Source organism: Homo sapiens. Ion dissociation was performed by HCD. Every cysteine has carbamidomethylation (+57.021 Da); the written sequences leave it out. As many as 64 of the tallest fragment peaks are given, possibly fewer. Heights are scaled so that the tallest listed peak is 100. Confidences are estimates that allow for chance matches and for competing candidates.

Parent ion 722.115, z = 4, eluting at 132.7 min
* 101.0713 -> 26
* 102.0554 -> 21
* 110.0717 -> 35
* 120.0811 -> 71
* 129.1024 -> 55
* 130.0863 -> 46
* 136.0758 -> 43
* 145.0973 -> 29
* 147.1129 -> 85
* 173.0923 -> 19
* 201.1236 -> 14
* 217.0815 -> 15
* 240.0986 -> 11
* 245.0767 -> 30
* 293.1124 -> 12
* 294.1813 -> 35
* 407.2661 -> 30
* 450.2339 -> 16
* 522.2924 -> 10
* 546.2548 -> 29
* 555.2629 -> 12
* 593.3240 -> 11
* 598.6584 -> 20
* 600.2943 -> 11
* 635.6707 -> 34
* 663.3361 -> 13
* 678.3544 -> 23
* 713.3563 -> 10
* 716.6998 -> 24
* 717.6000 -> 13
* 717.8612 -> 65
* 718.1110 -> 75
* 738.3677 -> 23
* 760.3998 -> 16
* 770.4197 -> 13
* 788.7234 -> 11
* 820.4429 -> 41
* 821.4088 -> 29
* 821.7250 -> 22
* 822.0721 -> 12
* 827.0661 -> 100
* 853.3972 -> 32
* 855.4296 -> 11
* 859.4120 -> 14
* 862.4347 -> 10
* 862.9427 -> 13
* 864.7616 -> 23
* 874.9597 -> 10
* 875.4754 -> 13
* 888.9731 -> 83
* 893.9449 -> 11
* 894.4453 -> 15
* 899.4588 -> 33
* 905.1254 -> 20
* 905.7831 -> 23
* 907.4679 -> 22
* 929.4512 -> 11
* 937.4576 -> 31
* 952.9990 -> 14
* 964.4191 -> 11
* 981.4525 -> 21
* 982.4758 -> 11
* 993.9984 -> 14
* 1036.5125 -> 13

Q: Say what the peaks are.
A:
827.0661 → b22^3+
147.1129 → y1
888.9731 → b16^2+
718.1110 → parent-17^4+ iso1
120.0811 → imm. F
717.8612 → parent-17^4+
129.1024 → y1-18
130.0863 → y1-17
820.4429 → b15^2+
294.1813 → y2
110.0717 → imm. H
635.6707 → b17^3+
899.4588 → b8
853.3972 → y7
937.4576 → y16^2+
407.2661 → y3
245.0767 → internal-ED
546.2548 → y9-18^2+
145.0973 → a2
101.0713 → imm. Q
716.6998 → b19^3+
678.3544 → b18^3+
864.7616 → b23^3+
738.3677 → y6
981.4525 → y8
102.0554 → imm. E
905.1254 → y23^3+
173.0923 → b2
450.2339 → b8^2+
217.0815 → internal-SE
894.4453 → y15^2+ iso1
201.1236 → internal-LS
952.9990 → b17^2+
993.9984 → y17^2+
770.4197 → b7
555.2629 → y9^2+
964.4191 → y8-17
893.9449 → y15^2+
788.7234 → b21^3+
522.2924 → y4

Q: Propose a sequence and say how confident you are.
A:
* TAARIQEELSALRAEHQQDSEDLFK (firm)